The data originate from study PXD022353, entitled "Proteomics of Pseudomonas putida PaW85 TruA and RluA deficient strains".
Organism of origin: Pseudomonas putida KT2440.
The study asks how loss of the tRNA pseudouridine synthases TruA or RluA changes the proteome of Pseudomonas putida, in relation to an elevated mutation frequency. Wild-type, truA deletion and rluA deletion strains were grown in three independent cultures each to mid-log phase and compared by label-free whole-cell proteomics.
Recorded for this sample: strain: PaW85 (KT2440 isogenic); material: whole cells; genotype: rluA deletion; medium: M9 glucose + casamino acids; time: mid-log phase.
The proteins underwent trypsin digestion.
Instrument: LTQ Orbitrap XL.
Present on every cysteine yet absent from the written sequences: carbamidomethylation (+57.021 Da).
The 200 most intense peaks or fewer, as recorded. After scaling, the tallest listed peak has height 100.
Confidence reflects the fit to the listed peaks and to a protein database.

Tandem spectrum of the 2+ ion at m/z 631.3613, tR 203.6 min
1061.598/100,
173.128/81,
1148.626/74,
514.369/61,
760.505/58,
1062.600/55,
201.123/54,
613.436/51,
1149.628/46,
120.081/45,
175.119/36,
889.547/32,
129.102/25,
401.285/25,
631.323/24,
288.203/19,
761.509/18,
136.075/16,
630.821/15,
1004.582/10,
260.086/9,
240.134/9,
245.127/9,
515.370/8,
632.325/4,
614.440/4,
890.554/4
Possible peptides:
1. LSGDEFVLILR [99%]
Matched intensity: 90%
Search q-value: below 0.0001
Protein match: Sensory box protein (PP_2258, Q88KN2)
Taxon: Pseudomonas putida
Measured neutral mass: 1260.708 Da
Residues the ladder does not order: none
Peaks accounted for: y1 at 175.119; y2 at 288.203; y3 at 401.285; y4 at 514.369; y5 at 613.436; y6 at 760.505; y7 at 889.547; y8 at 1004.582; y9 at 1061.598; y10 at 1148.626; b2 at 201.123; b3-H2O at 240.134; a2 at 173.128; internal SGD at 260.086; F immonium at 120.081; y4 13C at 515.370; y5 13C at 614.440; y6 13C at 761.509; y7 13C at 890.554; y9 13C at 1062.600; y10 13C at 1149.628